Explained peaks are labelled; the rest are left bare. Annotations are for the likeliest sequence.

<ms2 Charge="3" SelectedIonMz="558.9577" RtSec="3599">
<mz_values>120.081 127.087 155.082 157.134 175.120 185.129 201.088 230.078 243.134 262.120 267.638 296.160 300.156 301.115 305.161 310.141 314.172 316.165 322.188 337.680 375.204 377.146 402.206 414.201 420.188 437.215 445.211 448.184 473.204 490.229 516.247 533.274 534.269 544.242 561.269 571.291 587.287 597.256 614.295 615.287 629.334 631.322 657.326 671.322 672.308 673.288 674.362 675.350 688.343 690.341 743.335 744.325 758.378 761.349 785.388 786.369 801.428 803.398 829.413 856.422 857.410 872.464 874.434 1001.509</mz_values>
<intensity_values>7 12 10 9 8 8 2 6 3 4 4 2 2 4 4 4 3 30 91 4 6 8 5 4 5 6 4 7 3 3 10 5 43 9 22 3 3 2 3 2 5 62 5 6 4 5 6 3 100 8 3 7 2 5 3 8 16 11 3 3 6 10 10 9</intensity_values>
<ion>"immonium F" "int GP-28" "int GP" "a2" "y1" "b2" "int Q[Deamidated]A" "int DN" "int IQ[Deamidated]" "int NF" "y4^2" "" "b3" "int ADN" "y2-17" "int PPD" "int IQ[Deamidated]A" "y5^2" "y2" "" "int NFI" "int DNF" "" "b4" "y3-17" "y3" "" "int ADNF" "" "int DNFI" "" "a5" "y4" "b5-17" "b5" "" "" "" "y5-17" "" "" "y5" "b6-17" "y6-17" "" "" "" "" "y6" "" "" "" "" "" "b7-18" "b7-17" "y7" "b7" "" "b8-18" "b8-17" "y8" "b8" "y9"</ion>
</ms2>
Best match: LADNFIQ[Deamidated]ALGPPDFR, 99%
PTMs: deamidation on Q7; Calculated monoisotopic mass: 1673.8413 Da; Bonds covered: 13 of 14; Protein match: Leucine-rich repeat and fibronectin type-III domain-containing protein 4 (LRFN4, Q6PJG9); Residues: 55-69; Organism: Homo sapiens; Precursor neutral mass: 1673.851 Da

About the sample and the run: Sample species: Homo sapiens. Enzymatic digestion was performed using trypsin. Peptides were fragmented with HCD.